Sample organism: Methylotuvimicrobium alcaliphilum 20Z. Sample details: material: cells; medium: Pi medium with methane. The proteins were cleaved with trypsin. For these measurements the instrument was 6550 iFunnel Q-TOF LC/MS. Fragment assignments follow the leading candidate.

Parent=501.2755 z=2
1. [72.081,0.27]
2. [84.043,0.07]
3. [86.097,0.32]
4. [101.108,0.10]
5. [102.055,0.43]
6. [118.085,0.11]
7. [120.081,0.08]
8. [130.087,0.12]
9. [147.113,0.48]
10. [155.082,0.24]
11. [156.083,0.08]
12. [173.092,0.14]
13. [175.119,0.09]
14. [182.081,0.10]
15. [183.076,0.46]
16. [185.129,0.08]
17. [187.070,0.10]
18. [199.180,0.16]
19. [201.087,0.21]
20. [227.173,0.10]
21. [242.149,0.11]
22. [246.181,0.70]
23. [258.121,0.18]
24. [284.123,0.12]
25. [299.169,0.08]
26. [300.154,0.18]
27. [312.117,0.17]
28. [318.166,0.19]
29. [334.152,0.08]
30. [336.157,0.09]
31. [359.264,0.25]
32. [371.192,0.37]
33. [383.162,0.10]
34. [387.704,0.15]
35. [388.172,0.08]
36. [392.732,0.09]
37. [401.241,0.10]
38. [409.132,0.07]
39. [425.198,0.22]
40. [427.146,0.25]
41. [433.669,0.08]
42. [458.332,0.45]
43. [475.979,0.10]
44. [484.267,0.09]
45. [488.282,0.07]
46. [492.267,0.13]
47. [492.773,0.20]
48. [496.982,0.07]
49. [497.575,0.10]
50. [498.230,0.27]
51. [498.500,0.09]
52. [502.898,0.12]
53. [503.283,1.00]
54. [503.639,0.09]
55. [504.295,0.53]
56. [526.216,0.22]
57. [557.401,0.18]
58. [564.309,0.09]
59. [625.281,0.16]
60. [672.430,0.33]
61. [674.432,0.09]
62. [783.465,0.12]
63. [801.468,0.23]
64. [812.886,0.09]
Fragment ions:
- 246.181: y2
- 147.113: y1
- 183.076: b2-H2O
- 458.332: y4
- 102.055: a1
- 672.430: y6
- 86.097: imm(L/I)
- 72.081: imm(V)
- 427.146: b4-H2O
- 359.264: y3
- 801.468: y7
- 526.216: b5-H2O
- 201.087: b2
- 557.401: y5
- 312.117: b3-H2O
- 625.281: b6-H2O
- 173.092: a2
- 492.267: precursor-H2O++
- 130.087: y1-NH3
- 783.465: y7-H2O
- 401.241: y7++
- 101.108: imm(K)
- 84.043: imm(E-H2O)
Best candidate: EAEDVVIVK
Estimated confidence: 99%
Other candidates: none close
PTMs: none
Calculated mass: 1000.5441 Da
Share of listed intensity explained: 48%
Cleavages seen: 7 of 8
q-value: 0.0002
From protein: Transcription elongation factor GreA (greA, G4T1R0)
Protein's organism: Methylotuvimicrobium alcaliphilum